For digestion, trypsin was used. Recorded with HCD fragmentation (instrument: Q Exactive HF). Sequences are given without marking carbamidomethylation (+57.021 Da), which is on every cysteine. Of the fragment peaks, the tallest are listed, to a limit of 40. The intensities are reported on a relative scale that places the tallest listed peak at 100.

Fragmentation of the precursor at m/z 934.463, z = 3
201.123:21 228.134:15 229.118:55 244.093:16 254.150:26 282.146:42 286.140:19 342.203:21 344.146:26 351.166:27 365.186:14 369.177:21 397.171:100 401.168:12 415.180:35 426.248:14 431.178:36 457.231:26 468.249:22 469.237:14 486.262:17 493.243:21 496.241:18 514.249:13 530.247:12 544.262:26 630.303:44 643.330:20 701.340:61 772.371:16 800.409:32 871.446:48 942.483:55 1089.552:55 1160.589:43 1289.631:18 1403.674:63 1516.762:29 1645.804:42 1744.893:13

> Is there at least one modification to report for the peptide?
Negative.

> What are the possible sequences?
EGLDVSDLDLVEINEAFAAVAHQSMK
Match confidence: 99%

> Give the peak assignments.
y3 = 365.186, y4 = 493.243, y5 = 630.303, y6 = 701.340, y7 = 800.409, y8 = 871.446, y9 = 942.483, y10 = 1089.552, y11 = 1160.589, y12 = 1289.631, y13 = 1403.674, y14 = 1516.762, y15 = 1645.804, b4 = 415.180, b5 = 514.249, b3-H2O = 282.146, b4-H2O = 397.171, b5-H2O = 496.241, int(LD-CO) = 201.123, int(IN) = 228.134, int(LD) = 229.118, int(NE) = 244.093, int(GLD) = 286.140, int(LDL) = 342.203, int(DLD) = 344.146, int(SDLD) = 431.178, int(DLDL) = 457.231

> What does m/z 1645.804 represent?
The peak at m/z 1645.804 is the ion y15, which here means the last 15 residues (EINEAFAAVAHQSMK), charge 1+.

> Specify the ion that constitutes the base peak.
m/z 397.171 is identified as b4-H2O, representing the first 4 residues (EGLD), charge 1+ after loss of water.

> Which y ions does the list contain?
y3, y4, y5, y6, y7, y8, y9, y10, y11, y12, y13, y14 and y15.

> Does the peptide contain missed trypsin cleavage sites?
None were missed.